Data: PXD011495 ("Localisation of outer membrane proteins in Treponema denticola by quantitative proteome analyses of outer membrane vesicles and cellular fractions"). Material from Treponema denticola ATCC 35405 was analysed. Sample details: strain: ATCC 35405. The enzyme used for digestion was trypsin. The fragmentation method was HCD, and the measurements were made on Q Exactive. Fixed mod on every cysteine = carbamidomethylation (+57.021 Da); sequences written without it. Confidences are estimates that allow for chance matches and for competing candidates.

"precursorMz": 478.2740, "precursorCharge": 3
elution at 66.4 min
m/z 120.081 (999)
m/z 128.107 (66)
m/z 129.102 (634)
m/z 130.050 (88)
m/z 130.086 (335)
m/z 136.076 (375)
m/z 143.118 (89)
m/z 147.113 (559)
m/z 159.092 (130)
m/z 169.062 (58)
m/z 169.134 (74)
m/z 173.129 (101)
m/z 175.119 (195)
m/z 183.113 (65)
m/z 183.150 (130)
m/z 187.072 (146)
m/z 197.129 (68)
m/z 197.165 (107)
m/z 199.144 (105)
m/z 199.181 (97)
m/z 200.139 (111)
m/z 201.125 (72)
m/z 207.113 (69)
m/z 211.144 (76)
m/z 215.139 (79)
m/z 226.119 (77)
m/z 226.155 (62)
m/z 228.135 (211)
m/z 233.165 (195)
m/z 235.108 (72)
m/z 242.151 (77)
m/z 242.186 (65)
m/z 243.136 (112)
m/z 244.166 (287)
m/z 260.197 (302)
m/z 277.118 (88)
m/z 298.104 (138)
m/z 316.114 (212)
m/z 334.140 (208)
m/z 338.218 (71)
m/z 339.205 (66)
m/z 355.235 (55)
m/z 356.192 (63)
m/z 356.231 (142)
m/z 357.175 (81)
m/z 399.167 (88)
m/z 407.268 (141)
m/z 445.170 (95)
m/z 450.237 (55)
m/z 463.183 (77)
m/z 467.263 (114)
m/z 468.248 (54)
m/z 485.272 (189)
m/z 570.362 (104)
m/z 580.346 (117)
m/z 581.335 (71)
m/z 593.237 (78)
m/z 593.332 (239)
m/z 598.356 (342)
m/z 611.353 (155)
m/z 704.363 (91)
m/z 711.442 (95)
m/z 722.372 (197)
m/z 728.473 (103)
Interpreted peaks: imm(F) = 120.081; y1-H2O+ = 129.102; y1-NH3+ = 130.086; y1+ = 147.113; int EG-H2O = 169.062; int EG = 187.072; int NI-CO = 200.139; int IE-CO = 215.139; b2-NH3+ = 226.119; int NI = 228.135; y2-H2O+ = 242.186; int IE = 243.136; y2+ = 260.197; int EF = 277.118; int EGE-H2O = 298.104; int EGE = 316.114; int GEF = 334.140; b3-H2O+ = 338.218; b3-NH3+ = 339.205; b3+ = 356.231; int NIE = 357.175; y3+ = 407.268; int EGEF = 463.183; b4-H2O+ = 467.263; b4-NH3+ = 468.248; b4+ = 485.272; a5+ = 570.362; b5-H2O+ = 580.346; b5-NH3+ = 581.335; y5+ = 593.332; b5+ = 598.356; y6-H2O+ = 704.363; b6+ = 711.442; y6+ = 722.372
Top candidate: KNIELLEGEFIK, very high
Modifications: none
Chemical formula: C66H109N15O20
Intensity explained: 66%
Bond coverage: 8 of 11
Source protein: Uncharacterized protein (TDE_2293, Q73KC5)
Taxon: Treponema denticola
Neutral mass: 1431.800 Da